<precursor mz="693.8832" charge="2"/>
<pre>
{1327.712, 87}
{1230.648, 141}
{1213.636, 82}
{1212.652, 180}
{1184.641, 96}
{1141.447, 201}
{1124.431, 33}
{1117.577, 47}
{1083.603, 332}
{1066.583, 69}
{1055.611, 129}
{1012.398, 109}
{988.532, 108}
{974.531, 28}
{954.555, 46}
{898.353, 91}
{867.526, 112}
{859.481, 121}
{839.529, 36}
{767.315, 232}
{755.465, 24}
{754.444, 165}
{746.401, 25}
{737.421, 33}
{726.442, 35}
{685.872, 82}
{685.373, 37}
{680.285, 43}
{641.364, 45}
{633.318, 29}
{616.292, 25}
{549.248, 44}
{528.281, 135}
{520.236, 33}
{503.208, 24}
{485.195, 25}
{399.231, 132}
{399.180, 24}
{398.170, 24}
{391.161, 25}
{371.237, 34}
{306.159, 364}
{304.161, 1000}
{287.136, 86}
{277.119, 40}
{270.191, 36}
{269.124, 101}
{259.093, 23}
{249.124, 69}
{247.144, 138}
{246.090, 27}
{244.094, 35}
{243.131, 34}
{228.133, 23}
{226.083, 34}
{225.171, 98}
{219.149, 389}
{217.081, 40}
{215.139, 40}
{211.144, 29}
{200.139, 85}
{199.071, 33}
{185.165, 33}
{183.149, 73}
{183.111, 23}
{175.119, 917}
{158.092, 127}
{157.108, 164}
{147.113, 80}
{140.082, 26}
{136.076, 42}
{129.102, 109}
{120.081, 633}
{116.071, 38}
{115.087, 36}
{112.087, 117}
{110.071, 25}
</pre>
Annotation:
m/z 175.119: y1 +R
m/z 304.161: y2 +E
m/z 520.236: y4 +SE
m/z 633.318: y5 +L
m/z 746.401: y6 +L
m/z 859.481: y7 +L
m/z 988.532: y8 +E
m/z 1117.577: y9 +E
m/z 1230.648: y10 +I
m/z 270.191: b2 +RI
m/z 399.231: b3 +E
m/z 528.281: b4 +E
m/z 641.364: b5 +L
m/z 754.444: b6 +L
m/z 867.526: b7 +L
m/z 954.555: b8 +S
m/z 1083.603: b9 +E
m/z 1212.652: b10 +E
m/z 157.108: y1-H2O
m/z 158.092: y1-NH3
m/z 287.136: y2-NH3
m/z 503.208: y4-NH3
m/z 616.292: y5-NH3
m/z 1213.636: y10-NH3
m/z 737.421: b6-NH3
m/z 1066.583: b9-NH3
m/z 371.237: a3
m/z 839.529: a7
m/z 1055.611: a9
m/z 685.373: p-NH3++
m/z 199.071: SE-H2O internal
m/z 215.139: IE-CO internal
m/z 217.081: SE internal
m/z 243.131: IE internal
m/z 259.093: EE internal
m/z 112.087: immonium R-NH3
Possible peptides:
#1 RIEELLLSEER (confidence 50%)
#2 RIEELLISEER (confidence 50%)
These differ only by I and L, which have the same mass.
Neutral mass: 1385.752 Da

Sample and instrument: Proteins were digested with trypsin. MS used: Q Exactive.